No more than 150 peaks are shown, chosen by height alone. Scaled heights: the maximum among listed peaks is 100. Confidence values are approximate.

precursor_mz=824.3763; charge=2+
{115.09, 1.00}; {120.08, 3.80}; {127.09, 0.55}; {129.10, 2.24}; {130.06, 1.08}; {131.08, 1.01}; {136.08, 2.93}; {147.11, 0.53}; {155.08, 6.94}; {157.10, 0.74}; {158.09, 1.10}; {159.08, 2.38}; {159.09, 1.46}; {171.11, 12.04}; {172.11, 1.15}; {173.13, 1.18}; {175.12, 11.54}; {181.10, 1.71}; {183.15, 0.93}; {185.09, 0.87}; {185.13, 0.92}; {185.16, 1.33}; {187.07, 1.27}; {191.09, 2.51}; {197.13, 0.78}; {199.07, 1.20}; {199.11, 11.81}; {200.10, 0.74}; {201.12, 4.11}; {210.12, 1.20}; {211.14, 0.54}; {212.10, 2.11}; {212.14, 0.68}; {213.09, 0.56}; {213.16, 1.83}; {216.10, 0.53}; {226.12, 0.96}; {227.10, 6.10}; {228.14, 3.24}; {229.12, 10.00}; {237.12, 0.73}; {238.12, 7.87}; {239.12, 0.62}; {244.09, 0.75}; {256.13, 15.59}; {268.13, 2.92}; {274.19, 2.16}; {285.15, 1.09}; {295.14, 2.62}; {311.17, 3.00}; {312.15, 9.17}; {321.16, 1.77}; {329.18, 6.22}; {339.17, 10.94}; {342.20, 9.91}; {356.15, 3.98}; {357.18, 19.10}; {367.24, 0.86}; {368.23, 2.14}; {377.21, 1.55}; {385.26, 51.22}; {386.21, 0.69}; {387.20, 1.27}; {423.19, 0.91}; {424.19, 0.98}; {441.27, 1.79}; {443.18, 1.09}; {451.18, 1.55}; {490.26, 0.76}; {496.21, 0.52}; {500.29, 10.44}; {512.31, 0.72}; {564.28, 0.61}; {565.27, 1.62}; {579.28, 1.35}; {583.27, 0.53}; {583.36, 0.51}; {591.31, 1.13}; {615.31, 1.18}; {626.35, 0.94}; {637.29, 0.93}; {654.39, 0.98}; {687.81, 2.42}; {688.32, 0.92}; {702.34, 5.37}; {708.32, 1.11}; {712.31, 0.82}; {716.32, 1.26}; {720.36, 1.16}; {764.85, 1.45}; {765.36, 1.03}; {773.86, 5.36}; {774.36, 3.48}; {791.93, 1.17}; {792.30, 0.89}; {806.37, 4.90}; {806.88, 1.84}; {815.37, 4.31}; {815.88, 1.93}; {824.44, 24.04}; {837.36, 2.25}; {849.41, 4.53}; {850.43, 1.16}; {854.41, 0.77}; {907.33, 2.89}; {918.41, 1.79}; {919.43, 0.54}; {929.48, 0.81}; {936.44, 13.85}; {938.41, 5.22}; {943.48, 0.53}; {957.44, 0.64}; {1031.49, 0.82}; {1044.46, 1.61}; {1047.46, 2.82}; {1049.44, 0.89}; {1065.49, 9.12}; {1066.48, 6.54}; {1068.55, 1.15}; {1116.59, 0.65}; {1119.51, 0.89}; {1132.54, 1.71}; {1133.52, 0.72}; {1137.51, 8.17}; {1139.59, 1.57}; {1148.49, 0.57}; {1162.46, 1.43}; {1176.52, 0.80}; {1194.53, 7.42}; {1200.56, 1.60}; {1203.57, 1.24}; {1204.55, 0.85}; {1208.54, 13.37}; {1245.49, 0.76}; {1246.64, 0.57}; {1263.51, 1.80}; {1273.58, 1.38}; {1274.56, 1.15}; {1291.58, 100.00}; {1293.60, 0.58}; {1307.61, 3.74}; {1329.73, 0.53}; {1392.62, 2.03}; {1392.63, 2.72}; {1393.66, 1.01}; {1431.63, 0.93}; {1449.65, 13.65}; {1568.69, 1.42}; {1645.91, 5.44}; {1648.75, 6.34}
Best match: TPGTPEESFSDDPLR
Certainty: almost certain, 99%
Runners-up: none found
Modified residues: none
Calculated mass: 1646.7424 Da
Matched intensity: 64%
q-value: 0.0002
From protein: CCA-adding enzyme (cca, A0ABY3Z3M4)
Location: 180-194
Species: Streptomyces rimosus
Neutral mass: 1646.738 Da
Order not fixed by the main ion series: P13-L14
Peak identities: 120.08 is imm. F, 127.09 is internal-PG-CO, 131.08 is internal-GT-CO, 155.08 is internal-PG, 158.09 is y1-NH3, 159.08 is internal-GT, 171.11 is a2, 175.12 is y1, 181.10 is b2-H2O, 183.15 is internal-PL-CO, 185.09 is internal-DP-CO, 199.11 is b2, 211.14 is internal-PL, 213.09 is internal-DP, 227.10 is internal-PE, 228.14 is a3, 238.12 is b3-H2O, 239.12 is b3-H2O iso1, 256.13 is b3, 329.18 is a4, 339.17 is b4-H2O, 356.15 is internal-PEE, 357.18 is b4, 367.24 is y3-H2O, 368.23 is y3-NH3, 385.26 is y3, 443.18 is internal-PEES, 451.18 is internal-ESFS, 500.29 is y4, 565.27 is b6-H2O, 583.27 is b6, 615.31 is y5, 637.29 is y11-H2O 2+, 687.81 is y12-H2O 2+, 688.32 is y12-H2O 2+ iso1, 702.34 is y6, 712.31 is b7, 716.32 is y13-H2O 2+, 764.85 is y14-H2O 2+, 773.86 is y14 2+, 774.36 is y14 2+ iso1, 815.37 is p-H2O 2+, 849.41 is y7, 936.44 is y8, 1065.49 is y9, 1148.49 is b11, 1176.52 is y10-H2O, 1194.53 is y10, 1245.49 is b12-H2O, 1263.51 is b12, 1273.58 is y11-H2O, 1274.56 is y11-NH3, 1291.58 is y11, 1392.63 is y12, 1431.63 is y13-H2O, 1449.65 is y13

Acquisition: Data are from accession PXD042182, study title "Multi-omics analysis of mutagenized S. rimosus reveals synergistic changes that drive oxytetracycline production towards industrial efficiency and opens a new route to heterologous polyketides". Sample from Streptomyces rimosus subsp. rimosus. Proteins were subjected to digestion with trypsin. Analysis was carried out on Q Exactive HF. Fragment peaks have been charge-reduced to 1+ wherever their charge could be determined.